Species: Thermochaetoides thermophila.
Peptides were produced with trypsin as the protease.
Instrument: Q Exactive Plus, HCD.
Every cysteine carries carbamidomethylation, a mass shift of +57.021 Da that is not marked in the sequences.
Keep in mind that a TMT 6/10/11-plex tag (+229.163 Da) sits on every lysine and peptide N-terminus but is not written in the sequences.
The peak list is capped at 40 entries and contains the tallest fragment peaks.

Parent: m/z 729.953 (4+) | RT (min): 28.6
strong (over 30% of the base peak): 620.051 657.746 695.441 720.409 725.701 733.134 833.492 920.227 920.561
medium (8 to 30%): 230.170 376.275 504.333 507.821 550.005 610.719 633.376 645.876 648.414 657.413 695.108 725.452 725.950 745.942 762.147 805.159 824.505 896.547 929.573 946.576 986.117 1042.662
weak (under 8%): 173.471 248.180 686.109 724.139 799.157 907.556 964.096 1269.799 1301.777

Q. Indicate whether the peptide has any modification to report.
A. None to report.

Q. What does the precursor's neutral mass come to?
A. 2915.783 Da; that is (m/z − 1.00728) times 4.

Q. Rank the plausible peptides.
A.
  AQKVEFEKPLILLSEQK | confident

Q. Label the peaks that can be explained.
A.
y1 +K 376.275
y2 +Q 504.333
y3 +E 633.376
y4 +S 720.409
y5 +L 833.492
y6 +L 946.576
y9 +PLI 1269.799
b5(2+) 507.821
b7(2+) +FE 645.876
b8(2+) +K 824.505
b8(3+) 550.005
b10(2+) +PL 929.573
b10(3+) 620.051
b11(2+) +I 986.117
b11(3+) 657.746
b12(2+) +L 1042.662
b12(3+) 695.441
b13(3+) +L 733.134
b14(3+) +S 762.147
b15(3+) +E 805.159
b10-H2O(2+) 920.561
precursor-H2O(4+) 725.452
precursor-NH3(4+) 725.701
cleaved tag 230.170
precursor-NH3(4+) iso1 725.950

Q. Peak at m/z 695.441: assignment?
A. The ion at m/z 695.441 is b12(3+), corresponding to the first 12 residues (AQKVEFEKPLIL), charge 3+.

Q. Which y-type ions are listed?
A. y1, y2, y3, y4, y5, y6 and y9.

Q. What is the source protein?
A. Mitochondrial heat shock protein 60-like protein (CTHT_0006080, G0RYB3, Chaetomium thermophilum), residues 236 to 252.